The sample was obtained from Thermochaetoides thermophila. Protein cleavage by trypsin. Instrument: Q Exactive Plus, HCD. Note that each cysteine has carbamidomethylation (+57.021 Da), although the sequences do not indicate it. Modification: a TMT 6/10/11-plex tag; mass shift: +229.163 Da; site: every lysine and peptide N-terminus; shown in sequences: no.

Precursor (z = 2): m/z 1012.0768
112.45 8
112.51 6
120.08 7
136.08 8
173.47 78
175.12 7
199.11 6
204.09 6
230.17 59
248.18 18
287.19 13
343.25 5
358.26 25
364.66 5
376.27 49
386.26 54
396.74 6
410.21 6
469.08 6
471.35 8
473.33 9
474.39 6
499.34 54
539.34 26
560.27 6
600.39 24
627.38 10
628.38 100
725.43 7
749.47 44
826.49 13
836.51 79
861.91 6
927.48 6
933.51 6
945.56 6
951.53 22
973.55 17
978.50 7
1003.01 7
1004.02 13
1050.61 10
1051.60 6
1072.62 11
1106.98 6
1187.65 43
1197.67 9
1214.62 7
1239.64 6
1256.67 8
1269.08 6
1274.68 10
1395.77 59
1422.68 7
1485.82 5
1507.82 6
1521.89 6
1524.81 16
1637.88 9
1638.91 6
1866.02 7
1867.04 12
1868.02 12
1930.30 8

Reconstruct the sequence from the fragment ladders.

The precursor sits at m/z 1012.0768 with charge 2+, so the neutral mass is 2022.139 Da.

y-ion series, C-terminus onward, starting at 19.018 (water plus a proton):
y1 376.27: +357.25 = K(+229.16)
y2 539.34: +163.07 = Y
y4 749.47: +210.13 = a gap that fits L/I + P (order open)
y5 836.51: +87.04 = S
y6 951.53: +115.02 = D
y7 1050.61: +99.08 = V
y8 1197.67: +147.06 = F
y10 1395.77: +198.10 = a gap that fits P + T (order open)
y11 1524.81: +129.04 = E
y12 1637.88: +113.07 = L/I
From the last y ion to the intact peptide (MH+): 385.27 = a gap that fits R, or G + V, after taking off the terminal +229.16 (order open)

The b ions, taken from the N-terminus, build up from a proton (1.007):
b1 287.19: +286.18 = G with the terminal +229.16
b2 386.26: +99.07 = V
b3 499.34: +113.08 = L/I
b4 628.38: +129.04 = E
b5 725.43: +97.05 = P
b6 826.49: +101.06 = T
b7 973.55: +147.06 = F
b8 1072.62: +99.07 = V
b9 1187.65: +115.03 = D
b10 1274.68: +87.03 = S

Sequence with mass gaps: GVLEPTFVDS[210.13]YK. Read L as L or I.

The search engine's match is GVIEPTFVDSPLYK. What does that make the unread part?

Gap 210.13 -> PL (210.137)
Calculated mass 2022.144 Da; observed 2022.139 Da.

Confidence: near certain
Peak assignments: imm. F = 120.08, imm. Y = 136.08, PT internal = 199.11, intact tag = 230.17, b1 = 287.19, a2 = 358.26, y1 = 376.27, b2 = 386.26, a3 = 471.35, b3 = 499.34, y2 = 539.34, PTFVD internal = 560.27, a4 = 600.39, b4 = 628.38, b5 = 725.43, y4 = 749.47, b6 = 826.49, y5 = 836.51, y6-H2O = 933.51, a7 = 945.56, y6 = 951.53, b7 = 973.55, y7 = 1050.61, b8 = 1072.62, b9 = 1187.65, y8 = 1197.67, b10-H2O = 1256.67, b10 = 1274.68, y10 = 1395.77, y11 = 1524.81, y12 = 1637.88